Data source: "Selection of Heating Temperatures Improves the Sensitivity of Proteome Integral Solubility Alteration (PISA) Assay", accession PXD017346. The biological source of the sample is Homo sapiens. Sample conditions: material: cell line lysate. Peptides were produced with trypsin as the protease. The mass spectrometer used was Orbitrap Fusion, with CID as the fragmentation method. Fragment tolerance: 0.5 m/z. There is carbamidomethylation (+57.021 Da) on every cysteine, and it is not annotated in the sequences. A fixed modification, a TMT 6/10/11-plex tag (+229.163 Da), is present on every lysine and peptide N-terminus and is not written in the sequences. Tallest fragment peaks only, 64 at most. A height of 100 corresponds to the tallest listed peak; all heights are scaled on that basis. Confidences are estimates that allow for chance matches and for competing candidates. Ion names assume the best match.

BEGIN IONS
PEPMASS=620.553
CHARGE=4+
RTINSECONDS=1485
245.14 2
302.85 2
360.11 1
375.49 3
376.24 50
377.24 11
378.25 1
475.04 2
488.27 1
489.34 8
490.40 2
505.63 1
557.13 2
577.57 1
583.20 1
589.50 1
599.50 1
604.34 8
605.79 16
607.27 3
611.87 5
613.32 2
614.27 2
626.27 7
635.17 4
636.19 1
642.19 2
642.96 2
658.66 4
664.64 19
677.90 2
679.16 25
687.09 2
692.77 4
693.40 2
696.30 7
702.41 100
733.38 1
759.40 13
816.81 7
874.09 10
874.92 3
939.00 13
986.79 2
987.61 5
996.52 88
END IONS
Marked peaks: 376.24 [y1], 489.34 [y2], 604.34 [y3], 302.85 [y3^2], 642.19 [b4], 679.16 [b10^2], 874.09 [b13^2], 986.79 [b15-H2O^2], 377.24 [y1 M+1], 490.40 [y2 M+1]
Putative IDs: {"EPGEYAVHIMCDDEDIK": "99%"}
From protein: Filamin-B (FLNB, O75369); Protein positions: 612-628; Organism: Homo sapiens; Observed mass: 2478.183 Da; Stretches of unproven order: E1-E4, Y5-M10, C11-D13